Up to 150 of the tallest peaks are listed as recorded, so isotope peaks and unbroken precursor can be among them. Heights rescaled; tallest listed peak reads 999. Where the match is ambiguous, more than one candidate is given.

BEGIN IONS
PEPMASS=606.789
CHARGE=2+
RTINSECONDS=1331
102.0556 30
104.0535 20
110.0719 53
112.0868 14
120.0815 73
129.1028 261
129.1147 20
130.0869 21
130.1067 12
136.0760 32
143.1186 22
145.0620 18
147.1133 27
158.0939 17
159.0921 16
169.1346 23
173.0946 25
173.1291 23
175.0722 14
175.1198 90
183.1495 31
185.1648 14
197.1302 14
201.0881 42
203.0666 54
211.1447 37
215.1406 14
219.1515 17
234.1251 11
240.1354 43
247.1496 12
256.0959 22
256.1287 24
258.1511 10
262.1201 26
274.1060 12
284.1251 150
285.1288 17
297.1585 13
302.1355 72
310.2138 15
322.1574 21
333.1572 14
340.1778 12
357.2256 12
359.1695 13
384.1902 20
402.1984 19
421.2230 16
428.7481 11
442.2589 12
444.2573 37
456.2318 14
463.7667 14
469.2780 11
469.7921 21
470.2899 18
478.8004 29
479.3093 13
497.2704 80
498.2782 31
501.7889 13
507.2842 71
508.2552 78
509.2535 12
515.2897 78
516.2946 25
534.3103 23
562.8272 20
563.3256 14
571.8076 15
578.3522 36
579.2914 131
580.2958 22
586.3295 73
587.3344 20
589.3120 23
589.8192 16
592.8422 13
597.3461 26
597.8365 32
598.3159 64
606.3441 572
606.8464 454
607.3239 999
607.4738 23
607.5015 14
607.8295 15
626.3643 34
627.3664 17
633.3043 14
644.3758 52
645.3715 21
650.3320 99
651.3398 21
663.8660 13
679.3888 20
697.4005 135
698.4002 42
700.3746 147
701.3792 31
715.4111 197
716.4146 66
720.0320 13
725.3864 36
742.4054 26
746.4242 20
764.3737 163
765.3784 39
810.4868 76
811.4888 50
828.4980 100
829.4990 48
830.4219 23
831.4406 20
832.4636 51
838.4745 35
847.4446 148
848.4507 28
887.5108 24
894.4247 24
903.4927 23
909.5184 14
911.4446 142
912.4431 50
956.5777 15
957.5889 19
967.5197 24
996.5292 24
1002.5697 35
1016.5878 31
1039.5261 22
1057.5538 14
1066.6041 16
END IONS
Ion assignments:
175.1198,y1 +R
322.1574,y2 +M(ox)
421.2230,y3 +V
508.2552,y4 +S
579.2914,y5 +A
650.3320,y6 +A
764.3737,y7 +N
911.4446,y8 +F
456.2318,y8++
203.0666,b2 +DS
302.1355,b3 +V
158.0939,y1-NH3
357.2256,y3-CH4SO
444.2573,y4-CH4SO
586.3295,y6-CH4SO
633.3043,y6-NH3
700.3746,y7-CH4SO
847.4446,y8-CH4SO
894.4247,y8-NH3
284.1251,b3-H2O
175.0722,a2
333.1572,int(FNA)
104.0535,imm(M)
112.0868,imm(R-NH3)
120.0815,imm(F)
129.1147,imm(R)
285.1288,b3-H2O M+1
509.2535,y4 M+1
580.2958,y5 M+1
587.3344,y6-CH4SO M+1
651.3398,y6 M+1
701.3792,y7-CH4SO M+1
765.3784,y7 M+1
848.4507,y8-CH4SO M+1
912.4431,y8 M+1
Leading candidate: DSVFNAASVM(ox)R, 0.99
Mods: oxidation on M10
Molecular formula: C50H81N15O18S
Source protein: endopeptidase La (SAMN02745219_00817, A0A1M6D3Z8)
Position in protein: 511-521
Observed mass: 1211.563 Da
Order not shown by the fragments: D1-S2

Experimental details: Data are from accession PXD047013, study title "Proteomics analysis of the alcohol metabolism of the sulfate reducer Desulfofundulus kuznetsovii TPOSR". Species of origin: Desulfofundulus sp. TPOSR. Sample details: strain: TPOSR (DSM 110707); genome: GCF_011393055.1; material: cells; treatment: lactate (20 mM) as electron donor; time: mid-exponential phase. Proteins were proteolysed with trypsin. How were the spectra acquired? On Orbitrap Exploris 480, using HCD.